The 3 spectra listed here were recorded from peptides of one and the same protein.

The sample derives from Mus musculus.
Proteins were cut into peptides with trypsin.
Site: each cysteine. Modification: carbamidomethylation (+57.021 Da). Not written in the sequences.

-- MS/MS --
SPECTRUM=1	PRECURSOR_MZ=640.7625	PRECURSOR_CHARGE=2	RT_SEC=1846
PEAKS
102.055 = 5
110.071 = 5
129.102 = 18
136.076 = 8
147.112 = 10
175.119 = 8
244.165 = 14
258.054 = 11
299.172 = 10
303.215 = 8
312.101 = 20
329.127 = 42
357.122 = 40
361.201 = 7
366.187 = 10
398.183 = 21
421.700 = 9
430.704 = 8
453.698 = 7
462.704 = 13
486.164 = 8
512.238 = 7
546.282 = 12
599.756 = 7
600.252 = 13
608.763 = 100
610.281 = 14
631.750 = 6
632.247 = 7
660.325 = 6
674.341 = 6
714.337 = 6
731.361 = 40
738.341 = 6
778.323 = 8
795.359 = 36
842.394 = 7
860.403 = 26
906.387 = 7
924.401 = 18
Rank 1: CN(-17.03)VEGQCM(+15.99)RK (confidence 90%)
Peak annotations:
Imm-E: 102.06
y1-H2O+: 129.10
y1+: 147.11
b2+: 258.05
y2+: 303.22
a3+: 329.13
b3+: 357.12
y6-CH4SO++: 366.19
y6++: 398.18
y7-CH4SO++: 430.70
y7-H2O++: 453.70
y7++: 462.70
b4+: 486.16
y8++: 512.24
y4-CH4SO+: 546.28
precursor-CH4SO++: 608.76
y4+: 610.28
precursor-H2O++: 631.75
precursor-NH3++: 632.25
y5-CH4SO+: 674.34
y6-CH4SO+: 731.36
y5+: 738.34
y6+: 795.36
y7-CH4SO+: 860.40
y7-H2O+: 906.39
y7+: 924.40

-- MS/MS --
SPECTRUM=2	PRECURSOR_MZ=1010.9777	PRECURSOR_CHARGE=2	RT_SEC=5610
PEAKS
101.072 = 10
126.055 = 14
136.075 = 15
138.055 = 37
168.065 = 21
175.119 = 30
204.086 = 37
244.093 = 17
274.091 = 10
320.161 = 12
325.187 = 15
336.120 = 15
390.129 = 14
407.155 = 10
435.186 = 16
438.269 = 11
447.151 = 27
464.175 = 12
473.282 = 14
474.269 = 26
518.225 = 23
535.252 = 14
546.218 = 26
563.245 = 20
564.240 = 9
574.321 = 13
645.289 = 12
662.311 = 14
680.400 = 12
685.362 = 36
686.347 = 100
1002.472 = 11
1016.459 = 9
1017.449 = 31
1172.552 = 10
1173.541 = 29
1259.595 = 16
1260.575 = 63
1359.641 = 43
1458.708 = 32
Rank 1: QDYGVVVSGVSEDPDLAN(+0.98)R (confidence 85%)
Peak annotations:
a1+: 101.07
Imm-Y: 136.08
y1+: 175.12
b2+: 244.09
internal YGV: 320.16
internal DYG: 336.12
b3-NH3+: 390.13
b3+: 407.16
internal DYGV: 435.19
b4-NH3+: 447.15
b4+: 464.18
y4+: 474.27
a5+: 535.25
b5-NH3+: 546.22
b5+: 563.25
b6-NH3+: 645.29
b6+: 662.31
y6+: 686.35
precursor-NH3++: 1002.47
y9+: 1017.45
y11+: 1173.54
y12+: 1260.58
y13+: 1359.64
y14+: 1458.71

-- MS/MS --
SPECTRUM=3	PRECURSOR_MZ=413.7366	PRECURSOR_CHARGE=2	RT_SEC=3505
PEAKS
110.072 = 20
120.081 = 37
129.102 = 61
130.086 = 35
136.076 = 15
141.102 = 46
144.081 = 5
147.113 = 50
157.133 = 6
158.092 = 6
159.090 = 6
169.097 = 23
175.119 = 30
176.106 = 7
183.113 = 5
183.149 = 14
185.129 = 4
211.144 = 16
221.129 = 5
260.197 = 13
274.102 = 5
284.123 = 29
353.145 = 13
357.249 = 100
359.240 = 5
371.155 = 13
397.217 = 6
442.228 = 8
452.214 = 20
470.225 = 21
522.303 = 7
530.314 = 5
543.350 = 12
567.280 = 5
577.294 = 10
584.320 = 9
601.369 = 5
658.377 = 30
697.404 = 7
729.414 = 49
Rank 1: PADSVPLK (confidence 99%)
Peak annotations:
y1-H2O+: 129.10
y1-NH3+: 130.09
a2+: 141.10
y1+: 147.11
b2+: 169.10
internal PL-CO: 183.15
internal PL: 211.14
y2+: 260.20
internal ADS: 274.10
b3+: 284.12
b4-H2O+: 353.15
y3+: 357.25
b4+: 371.16
a5+: 442.23
b5-H2O+: 452.21
b5+: 470.23
y5+: 543.35
b6+: 567.28
y6+: 658.38
y7+: 729.41

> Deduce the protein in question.
Cadherin-16 (Cdh16, O88338).

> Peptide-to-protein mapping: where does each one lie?
QDYGVVVSGVSEDPDLANR (682-700), CNVEGQCMRK (766-775), PADSVPLK (820-827).

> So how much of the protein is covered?
37 of 830 residues covered (4%).